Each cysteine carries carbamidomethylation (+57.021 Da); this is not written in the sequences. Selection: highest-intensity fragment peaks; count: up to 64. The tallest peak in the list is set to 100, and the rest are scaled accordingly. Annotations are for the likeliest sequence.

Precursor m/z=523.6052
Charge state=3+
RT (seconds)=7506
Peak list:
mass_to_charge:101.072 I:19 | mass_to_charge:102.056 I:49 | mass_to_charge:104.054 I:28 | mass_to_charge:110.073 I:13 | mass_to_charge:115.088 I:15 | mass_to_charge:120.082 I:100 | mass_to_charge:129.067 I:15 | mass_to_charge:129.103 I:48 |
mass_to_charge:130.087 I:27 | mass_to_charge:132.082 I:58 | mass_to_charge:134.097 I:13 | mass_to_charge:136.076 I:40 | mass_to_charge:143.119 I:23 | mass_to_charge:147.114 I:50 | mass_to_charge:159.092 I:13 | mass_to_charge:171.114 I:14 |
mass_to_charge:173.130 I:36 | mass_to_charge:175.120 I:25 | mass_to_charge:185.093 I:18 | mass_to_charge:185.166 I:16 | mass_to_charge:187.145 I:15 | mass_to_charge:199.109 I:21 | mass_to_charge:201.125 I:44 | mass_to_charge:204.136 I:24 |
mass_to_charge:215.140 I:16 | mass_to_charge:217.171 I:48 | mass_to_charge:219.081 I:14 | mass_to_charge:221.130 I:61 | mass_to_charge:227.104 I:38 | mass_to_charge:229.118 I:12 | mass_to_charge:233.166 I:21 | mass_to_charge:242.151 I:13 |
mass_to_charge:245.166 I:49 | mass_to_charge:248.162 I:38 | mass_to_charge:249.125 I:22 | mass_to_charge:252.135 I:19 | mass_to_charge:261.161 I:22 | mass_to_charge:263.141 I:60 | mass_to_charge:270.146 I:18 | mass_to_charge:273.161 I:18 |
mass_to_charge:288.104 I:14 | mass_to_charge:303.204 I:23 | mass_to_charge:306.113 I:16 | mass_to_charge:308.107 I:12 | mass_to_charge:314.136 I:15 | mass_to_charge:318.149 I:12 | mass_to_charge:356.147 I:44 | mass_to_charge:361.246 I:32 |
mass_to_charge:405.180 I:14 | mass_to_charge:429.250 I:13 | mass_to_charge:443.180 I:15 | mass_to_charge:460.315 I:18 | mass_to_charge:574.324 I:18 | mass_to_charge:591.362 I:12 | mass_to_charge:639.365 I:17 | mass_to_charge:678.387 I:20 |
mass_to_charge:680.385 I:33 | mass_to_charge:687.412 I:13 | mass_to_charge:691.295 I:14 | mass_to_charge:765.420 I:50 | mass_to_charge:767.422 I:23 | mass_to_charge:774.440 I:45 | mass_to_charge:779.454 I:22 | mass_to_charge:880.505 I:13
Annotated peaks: 147.114 -> y1 +K, 248.162 -> y2 +T, 361.246 -> y3 +L, 460.315 -> y4 +V, 591.362 -> y5 +M, 678.387 -> y6 +S, 765.420 -> y7 +S, 249.125 -> b2 +TF, 691.295 -> b6, 129.103 -> y1-H2O, 130.087 -> y1-NH3, 574.324 -> y5-NH3, 318.149 -> b3-H2O, 221.130 -> a2, 288.104 -> int. SSM-H2O, 306.113 -> int. SSM, 314.136 -> int. SPE, 356.147 -> int. PEE, 405.180 -> int. SSMV, 443.180 -> int. SPEE, 102.056 -> E immonium, 104.054 -> M immonium, 120.082 -> F immonium
Peptide: TFSPEEISSMVLTK
Confidence: secure, 99%
PTMs: none
Formula: C69H113N15O24S
Theoretical neutral mass: 1567.7804 Da
Precursor mass error: +8.5 ppm
Explained intensity: 42%
Bond coverage: 9 of 13
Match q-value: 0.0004
From protein: Heat shock protein HSP70 (HSP70, P41797)
Position in protein: 111-124
Order taken from the database: T1-F2, S3-E6

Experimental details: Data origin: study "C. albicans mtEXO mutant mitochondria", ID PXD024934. The sample was taken from Candida albicans. Recorded for this sample: material: isolated mitochondria; extract: FASP trypsin digest. enzyme=trypsin. Acquisition details: instrument LTQ Orbitrap Elite, fragmentation HCD.